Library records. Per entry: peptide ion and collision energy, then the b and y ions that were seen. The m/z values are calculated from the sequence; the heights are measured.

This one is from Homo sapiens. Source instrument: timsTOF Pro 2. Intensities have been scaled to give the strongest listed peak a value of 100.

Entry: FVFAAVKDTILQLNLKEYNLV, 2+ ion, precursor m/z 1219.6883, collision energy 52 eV
536.287[20.8%](b5)  635.355[81.2%](b6)  765.414[54.2%](y6)  992.541[100.0%](y8)  1105.625[20.8%](y9)
1560.878[47.9%](b14)

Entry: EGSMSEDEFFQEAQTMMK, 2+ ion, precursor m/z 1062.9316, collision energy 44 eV
274.103[84.0%](b3)  278.153[56.0%](y2)  405.144[64.0%](b4)  409.194[22.0%](y3)  492.176[100.0%](b5)
510.241[68.0%](y4)  621.218[56.0%](b6)  638.300[46.0%](y5)  709.337[20.0%](y6)  736.245[22.0%](b7)
838.380[60.0%](y7)  865.288[46.0%](b8)  966.438[94.0%](y8)  1012.356[20.0%](b9)  1113.507[20.0%](y9)
1260.575[48.0%](y10)  1287.483[46.0%](b11)  1389.618[46.0%](y11)  1416.526[24.0%](b12)  1504.645[28.0%](y12)
1633.687[48.0%](y13)

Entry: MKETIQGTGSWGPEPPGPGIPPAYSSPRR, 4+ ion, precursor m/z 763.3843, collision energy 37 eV
418.722[17.2%](y7^2)  428.273[79.7%](y3)  490.233[89.1%](b4)  515.775[100.0%](y9^2)  517.253[20.3%](b10^2)
602.337[34.4%](y5)  649.354[39.1%](y12^2)  677.865[17.2%](y13^2)  726.391[96.9%](y14^2)  731.376[43.8%](b6)
765.400[70.3%](y6)  774.918[79.7%](y15^2)  788.397[60.9%](b7)  839.439[57.8%](y16^2)  889.445[40.6%](b8)
916.476[20.3%](y18^2)  954.451[18.8%](b19^2)  1030.543[50.0%](y9)  1033.498[70.3%](b10)  1219.578[15.6%](b11)
1297.701[43.8%](y12)

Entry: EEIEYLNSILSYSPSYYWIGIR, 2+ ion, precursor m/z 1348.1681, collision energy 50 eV
458.309[100.0%](y4)  644.388[48.9%](y5)  664.282[76.6%](b5)  807.451[80.9%](y6)  891.409[53.2%](b7)
970.515[57.5%](y7)  978.441[44.7%](b8)  1091.526[53.2%](b9)  1154.599[25.5%](y9)  1204.610[55.3%](b10)
1241.631[85.1%](y10)  1491.727[55.3%](y12)  1604.811[25.5%](y13)

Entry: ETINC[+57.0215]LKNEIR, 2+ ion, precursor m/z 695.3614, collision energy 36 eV
231.098[12.0%](b2)  288.203[76.1%](y2)  417.246[26.1%](y3)  458.225[27.2%](b4)  531.289[100.0%](y4)
618.255[47.8%](b5)  659.383[57.6%](y5)  772.468[47.8%](y6)  932.498[25.0%](y7)  1046.541[46.7%](y8)
1102.520[45.7%](b9)  1159.625[39.1%](y9)  1260.673[41.3%](y10)

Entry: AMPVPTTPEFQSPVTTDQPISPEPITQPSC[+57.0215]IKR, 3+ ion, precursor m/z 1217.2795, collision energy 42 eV
399.206[55.8%](b4)  698.354[84.6%](b7)  713.380[48.1%](y12^2)  861.964[100.0%](y15^2)  1199.577[55.8%](b11)
1476.742[40.4%](y26^2)  1527.266[21.2%](y27^2)  1626.316[46.1%](y29^2)

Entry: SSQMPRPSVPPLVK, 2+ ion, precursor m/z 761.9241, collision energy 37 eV
246.181[36.8%](y2)  303.130[35.1%](b3)  456.318[68.4%](y4)  531.223[64.9%](b5)  553.371[100.0%](y5)
652.439[68.4%](y6)  970.477[38.6%](b9)  1067.530[47.4%](b10)  1089.678[22.8%](y10)  1277.667[50.9%](b12)
1348.777[35.1%](y12)  1376.735[42.1%](b13)

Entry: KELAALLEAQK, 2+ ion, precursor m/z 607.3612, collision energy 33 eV
258.145[26.6%](b2)  371.229[100.0%](b3)  588.335[11.0%](y5)  843.493[62.4%](y8)  956.578[20.2%](y9)
1067.609[19.3%](b10)  1085.620[67.0%](y10)

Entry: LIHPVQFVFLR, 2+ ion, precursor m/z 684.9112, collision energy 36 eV
364.234[100.0%](b3)  809.467[56.5%](y6)  1005.588[63.0%](y8)  1142.647[23.9%](y9)  1255.731[52.2%](y10)

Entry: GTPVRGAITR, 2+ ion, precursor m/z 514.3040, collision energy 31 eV
256.129[14.9%](b3)  276.167[16.2%](y2)  355.198[55.4%](b4)  389.251[62.2%](y3)  460.288[74.3%](y4)
511.299[28.4%](b5)  517.309[100.0%](y5)  568.320[29.7%](b6)  639.357[58.1%](b7)  673.410[33.8%](y6)
752.441[60.8%](b8)  772.479[28.4%](y7)  853.489[87.8%](b9)  869.532[33.8%](y8)